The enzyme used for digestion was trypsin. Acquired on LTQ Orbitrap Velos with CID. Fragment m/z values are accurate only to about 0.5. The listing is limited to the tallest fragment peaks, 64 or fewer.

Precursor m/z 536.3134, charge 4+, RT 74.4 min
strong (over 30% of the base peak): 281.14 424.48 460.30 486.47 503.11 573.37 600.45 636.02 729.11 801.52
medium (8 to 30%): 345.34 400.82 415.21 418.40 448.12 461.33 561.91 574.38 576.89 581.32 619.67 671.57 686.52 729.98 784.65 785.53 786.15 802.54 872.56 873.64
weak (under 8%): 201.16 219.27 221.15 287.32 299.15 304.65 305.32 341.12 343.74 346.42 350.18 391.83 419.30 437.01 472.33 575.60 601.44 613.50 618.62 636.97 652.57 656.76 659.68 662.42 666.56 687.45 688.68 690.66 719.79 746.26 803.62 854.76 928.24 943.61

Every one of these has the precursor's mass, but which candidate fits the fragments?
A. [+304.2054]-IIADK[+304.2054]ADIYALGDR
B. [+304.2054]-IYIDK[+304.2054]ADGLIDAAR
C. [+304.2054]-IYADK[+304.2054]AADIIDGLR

[+304.2054]-IYADK[+304.2054]AADIIDGLR, listed as C.

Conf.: confident, 99%
Fragment matches: b8^2+ at 729.11, y5 at 573.37, y4 at 460.30, b5^2+ at 600.45, y7 at 801.52, b6^2+ at 636.02, y5 iso1 at 574.38, y3 at 345.34, b9^2+ at 785.53, b7^2+ at 671.57, b1 at 418.40, y7 iso1 at 802.54, y6 at 686.52, y4 iso1 at 461.33, y8 at 872.56, b2 at 581.32, y8 iso1 at 873.64, y9^2+ at 472.33, y6 iso1 at 687.45, y9 at 943.61, y5^2+ at 287.32, y8^2+ at 437.01, y6^2+ at 343.74, b3 at 652.57, b1 iso1 at 419.30, b12^2+ at 928.24